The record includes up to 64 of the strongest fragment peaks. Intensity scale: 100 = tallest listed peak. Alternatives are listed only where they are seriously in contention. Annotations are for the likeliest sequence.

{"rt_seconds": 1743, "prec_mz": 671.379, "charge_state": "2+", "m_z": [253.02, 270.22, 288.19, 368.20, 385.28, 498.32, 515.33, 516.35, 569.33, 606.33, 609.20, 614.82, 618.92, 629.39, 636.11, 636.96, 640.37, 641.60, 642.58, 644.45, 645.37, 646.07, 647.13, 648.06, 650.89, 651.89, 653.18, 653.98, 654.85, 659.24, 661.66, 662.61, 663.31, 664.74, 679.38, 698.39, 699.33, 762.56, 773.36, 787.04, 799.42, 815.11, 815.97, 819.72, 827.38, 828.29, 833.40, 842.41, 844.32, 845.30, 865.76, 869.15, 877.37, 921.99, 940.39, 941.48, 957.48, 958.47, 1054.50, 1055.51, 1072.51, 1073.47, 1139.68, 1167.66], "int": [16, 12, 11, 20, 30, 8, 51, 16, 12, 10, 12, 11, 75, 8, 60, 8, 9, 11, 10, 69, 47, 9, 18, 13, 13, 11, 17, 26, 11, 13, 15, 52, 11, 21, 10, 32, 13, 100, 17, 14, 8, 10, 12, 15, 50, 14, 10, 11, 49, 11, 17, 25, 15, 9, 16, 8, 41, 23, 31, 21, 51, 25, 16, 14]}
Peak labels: y(2) +LR (288.19), y(4) +LN (515.33), y(5) +E (644.45), y(6) +E (773.36), y(7) +A (844.32), y(8) +L (957.48), y(9) +D (1072.51), y(10)^2 +R (614.82), b(2) +IR (270.22), b(3) +D (385.28), b(4) +L (498.32), b(5) +A (569.33), b(6) +E (698.39), b(7) +E (827.38), b(8) +L (940.39), b(9) +N (1054.50), b(10) +L (1167.66), b(3)-17 (368.20), a(7) (799.42), p-18^2 (662.61), y(4) M+1 (516.35), b(6) M+1 (699.33), b(7) M+1 (828.29), y(7) M+1 (845.30), b(8) M+1 (941.48), y(8) M+1 (958.47), y(9) M+1 (1073.47)
What it could be:
- IRDLAEELNLR	0.99
Backbone bonds with an ion: 10 of 10

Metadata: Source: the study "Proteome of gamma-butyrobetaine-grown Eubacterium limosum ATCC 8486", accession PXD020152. This one is from Eubacterium limosum. Recorded for this sample: strain: ATCC 8486; genome: CP019962.1; material: cells; treatment: gamma-butyrobetaine as growth substrate; dose: 50 mM; medium: defined anaerobic low salt medium. Proteins were subjected to digestion with trypsin. Instrument | Orbitrap Fusion. Low-resolution MS/MS; allow 0.5 m/z on fragment masses.